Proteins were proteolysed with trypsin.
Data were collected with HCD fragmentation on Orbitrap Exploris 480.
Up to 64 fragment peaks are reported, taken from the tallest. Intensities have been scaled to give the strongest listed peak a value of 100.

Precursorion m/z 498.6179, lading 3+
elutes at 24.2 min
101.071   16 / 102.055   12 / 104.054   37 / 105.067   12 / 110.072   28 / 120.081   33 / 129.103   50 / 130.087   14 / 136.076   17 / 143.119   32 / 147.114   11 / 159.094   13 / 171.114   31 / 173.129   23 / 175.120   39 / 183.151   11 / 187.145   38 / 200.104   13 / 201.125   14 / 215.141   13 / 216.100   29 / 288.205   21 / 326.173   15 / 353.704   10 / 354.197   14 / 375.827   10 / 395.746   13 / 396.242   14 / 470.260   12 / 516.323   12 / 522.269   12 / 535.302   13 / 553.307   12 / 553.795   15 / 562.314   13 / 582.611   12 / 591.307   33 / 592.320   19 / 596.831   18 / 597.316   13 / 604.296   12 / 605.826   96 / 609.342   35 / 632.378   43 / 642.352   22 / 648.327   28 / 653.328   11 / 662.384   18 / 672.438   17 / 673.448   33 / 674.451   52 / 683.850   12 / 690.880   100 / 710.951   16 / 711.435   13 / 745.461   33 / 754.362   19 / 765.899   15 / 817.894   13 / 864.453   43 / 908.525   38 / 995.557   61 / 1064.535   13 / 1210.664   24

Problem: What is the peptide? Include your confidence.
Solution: LGISQSYISRLEK
Confidence in the match: 99%
Lower-ranked matches: none found

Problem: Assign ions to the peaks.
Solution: 147.11 -> y1, 632.38 -> y5, 745.46 -> y6, 908.53 -> y7, 995.56 -> y8, 562.31 -> y9²⁺, 1210.66 -> y10, 605.83 -> y10²⁺, 690.88 -> y12²⁺, 171.11 -> b2, 553.31 -> b10²⁺, 129.10 -> y1-H2O, 130.09 -> y1-NH3, 553.80 -> y9-NH3²⁺, 596.83 -> y10-H2O²⁺, 597.32 -> y10-NH3²⁺, 143.12 -> a2, 101.07 -> immonium Q, 102.06 -> immonium E, 136.08 -> immonium Y

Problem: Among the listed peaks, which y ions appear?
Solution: y1, y5, y6, y7, y8, y9, y10 and y12.

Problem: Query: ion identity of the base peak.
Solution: m/z 690.880: y12²⁺, the last 12 residues (GISQSYISRLEK), charge 2+.

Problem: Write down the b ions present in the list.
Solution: b2 and b10.

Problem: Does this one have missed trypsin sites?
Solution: 1 skipped, after R10.